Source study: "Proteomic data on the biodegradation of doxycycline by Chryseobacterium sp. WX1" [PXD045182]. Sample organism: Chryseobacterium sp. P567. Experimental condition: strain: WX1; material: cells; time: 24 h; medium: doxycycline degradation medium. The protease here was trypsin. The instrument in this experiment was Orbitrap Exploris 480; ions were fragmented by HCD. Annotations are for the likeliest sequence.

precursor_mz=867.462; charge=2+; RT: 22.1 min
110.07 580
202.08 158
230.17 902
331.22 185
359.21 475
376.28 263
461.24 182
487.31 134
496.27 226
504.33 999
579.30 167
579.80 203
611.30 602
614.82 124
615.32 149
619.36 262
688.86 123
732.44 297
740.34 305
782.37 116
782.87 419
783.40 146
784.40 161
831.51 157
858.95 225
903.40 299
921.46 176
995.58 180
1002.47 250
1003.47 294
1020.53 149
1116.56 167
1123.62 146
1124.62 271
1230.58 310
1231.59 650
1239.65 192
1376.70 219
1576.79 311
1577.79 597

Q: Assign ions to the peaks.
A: y1 +K(tmt) (376.28), y2 +Q (504.33), y3 +D (619.36), y4 +L (732.44), y5 +V (831.51), y7 +EY (1123.62), b1 +(tmt)-E (359.21), b2 +H (496.27), b3 +D (611.30), b4 +E (740.34), b5 +Y (903.40), b6 +V (1002.47), b8 +LD (1230.58), y2-NH3 (487.31), a1 (331.22), prec-NH3²⁺ (858.95), immonium H (110.07), whole tag (230.17), b6 M+1 (1003.47)

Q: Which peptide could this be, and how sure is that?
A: (tmt)-EHDEYVLDQK(tmt)
Assignment confidence: very high, 99%

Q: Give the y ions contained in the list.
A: y1, y2, y3, y4, y5 and y7.

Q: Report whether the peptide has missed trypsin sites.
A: No missed sites.

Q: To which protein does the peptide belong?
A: Thioredoxin (EU348_10945, A0A411DMS5, Chryseobacterium indologenes), residues 62 to 71.

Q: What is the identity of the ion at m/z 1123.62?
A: At m/z 1123.62: y7, corresponding to the last 7 residues (EYVLDQK), charge 1+.